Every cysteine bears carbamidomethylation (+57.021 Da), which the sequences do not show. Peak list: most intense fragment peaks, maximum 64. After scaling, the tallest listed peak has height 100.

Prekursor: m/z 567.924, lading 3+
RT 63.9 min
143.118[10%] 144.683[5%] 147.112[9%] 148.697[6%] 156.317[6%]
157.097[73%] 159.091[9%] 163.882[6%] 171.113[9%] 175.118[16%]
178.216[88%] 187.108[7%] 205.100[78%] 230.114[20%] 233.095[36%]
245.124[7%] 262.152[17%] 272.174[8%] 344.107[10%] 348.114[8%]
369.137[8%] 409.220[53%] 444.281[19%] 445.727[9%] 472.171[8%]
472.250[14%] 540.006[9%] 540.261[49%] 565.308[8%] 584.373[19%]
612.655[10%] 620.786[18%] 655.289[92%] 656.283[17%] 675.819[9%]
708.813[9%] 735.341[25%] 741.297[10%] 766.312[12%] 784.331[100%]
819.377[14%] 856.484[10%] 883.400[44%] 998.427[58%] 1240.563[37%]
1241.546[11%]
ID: TMTQK[GG]DVEDMFSR (confident)
Modifications: a diglycine remnant of ubiquitin on K5
Calculated monoisotopic mass: 1700.7498 Da
Cleavages seen: 10 of 12
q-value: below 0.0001
Source protein: ELAV-like protein 1 (ELAVL1, Q15717)
Species: Homo sapiens
Measured neutral mass: 1700.750 Da
Residues whose order the peaks leave open: T1-M2, T3-Q4
Peak labels:
ion	m/z
y1	175.12
a2	205.10
int(TQ)	230.11
b2	233.10
y2-17	245.12
y2	262.15
y3	409.22
int(TQK[GG])	472.25
y4	540.26
y9^2	620.79
y5	655.29
y11^2	735.34
y6	784.33
y7	883.40
y8	998.43
y9	1240.56

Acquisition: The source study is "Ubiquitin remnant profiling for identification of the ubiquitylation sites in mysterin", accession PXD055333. Species sampled: Homo sapiens. The sample: strain: HEK293T; material: cells; genotype: mysterin RING finger mutant (H4014N) overexpression; extract: K-ε-GG ubiquitin remnant peptide enrichment. Proteins were digested with trypsin. Tandem mass spectra were obtained on Orbitrap Fusion Lumos by means of HCD fragmentation.